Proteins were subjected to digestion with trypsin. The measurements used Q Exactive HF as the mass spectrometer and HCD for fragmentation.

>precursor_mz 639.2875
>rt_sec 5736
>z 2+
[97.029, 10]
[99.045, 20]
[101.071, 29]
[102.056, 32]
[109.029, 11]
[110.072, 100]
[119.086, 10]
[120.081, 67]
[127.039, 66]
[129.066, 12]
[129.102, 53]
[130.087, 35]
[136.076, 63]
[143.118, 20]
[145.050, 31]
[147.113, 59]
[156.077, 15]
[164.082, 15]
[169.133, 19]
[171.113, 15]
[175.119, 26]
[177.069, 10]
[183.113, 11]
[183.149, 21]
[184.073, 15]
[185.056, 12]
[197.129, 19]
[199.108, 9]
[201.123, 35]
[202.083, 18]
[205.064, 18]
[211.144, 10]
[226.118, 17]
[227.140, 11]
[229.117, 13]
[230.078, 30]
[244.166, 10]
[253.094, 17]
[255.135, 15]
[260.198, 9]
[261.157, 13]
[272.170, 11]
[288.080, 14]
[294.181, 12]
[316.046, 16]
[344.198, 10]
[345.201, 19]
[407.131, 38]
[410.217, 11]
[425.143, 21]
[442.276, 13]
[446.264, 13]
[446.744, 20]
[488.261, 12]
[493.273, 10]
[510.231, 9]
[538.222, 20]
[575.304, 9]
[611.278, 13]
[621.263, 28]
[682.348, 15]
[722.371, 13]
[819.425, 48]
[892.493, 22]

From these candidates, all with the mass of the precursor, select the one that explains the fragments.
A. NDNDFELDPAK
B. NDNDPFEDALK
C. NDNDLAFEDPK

NDNDPFEDALK, listed as B.

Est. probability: 99%
Annotated peaks: 102.056 (imm(E)), 120.081 (imm(F)), 129.102 (y1-18), 130.087 (y1-17), 147.113 (y1), 202.083 (a2), 230.078 (b2), 260.198 (y2), 410.217 (y7^2), 446.264 (y4), 575.304 (y5), 722.371 (y6), 819.425 (y7)